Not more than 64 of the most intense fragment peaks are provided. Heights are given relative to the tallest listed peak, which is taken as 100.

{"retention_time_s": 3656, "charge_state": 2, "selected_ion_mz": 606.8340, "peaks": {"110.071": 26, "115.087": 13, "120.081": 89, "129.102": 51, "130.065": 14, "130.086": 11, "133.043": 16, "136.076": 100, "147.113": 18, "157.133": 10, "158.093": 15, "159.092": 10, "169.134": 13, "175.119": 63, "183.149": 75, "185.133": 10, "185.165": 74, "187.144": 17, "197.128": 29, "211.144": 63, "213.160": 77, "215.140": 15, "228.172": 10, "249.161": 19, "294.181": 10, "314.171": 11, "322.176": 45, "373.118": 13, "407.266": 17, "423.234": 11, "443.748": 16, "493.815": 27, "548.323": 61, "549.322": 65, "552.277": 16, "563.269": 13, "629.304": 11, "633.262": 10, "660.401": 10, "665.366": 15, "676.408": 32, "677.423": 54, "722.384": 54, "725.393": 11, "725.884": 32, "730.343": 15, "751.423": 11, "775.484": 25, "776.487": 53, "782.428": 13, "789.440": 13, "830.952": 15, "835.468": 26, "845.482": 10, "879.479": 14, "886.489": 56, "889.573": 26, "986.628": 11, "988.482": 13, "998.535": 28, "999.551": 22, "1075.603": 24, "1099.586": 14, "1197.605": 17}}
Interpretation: ITYIGEIFTR (almost certain)
Modified residues: none
Chemical formula: C57H89N13O16
Share of listed intensity explained: 27%
Backbone bonds with an ion: 7 of 9
Source protein: Serpin B6 (SERPINB6, A0A5F9DGV9)
Protein positions: 437-446
Protein's organism: Oryctolagus cuniculus
Neutral mass: 1211.653 Da
Order taken from the database: E6-I7, F8-T9
Ion assignments: 175.119 y1 | 423.234 y3 | 665.366 y5 | 722.384 y6 | 835.468 y7 | 998.535 y8 | 1099.586 y9 | 215.140 b2 | 158.093 y1-17 | 197.128 b2-18 | 187.144 a2 | 120.081 imm. F | 136.076 imm. Y

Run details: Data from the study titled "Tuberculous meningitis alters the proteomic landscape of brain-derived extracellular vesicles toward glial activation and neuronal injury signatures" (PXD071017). Source organism: Oryctolagus cuniculus. Experimental condition: material: brain-derived extracellular vesicles. The protease used was trypsin. Source instrument: Orbitrap Exploris 240.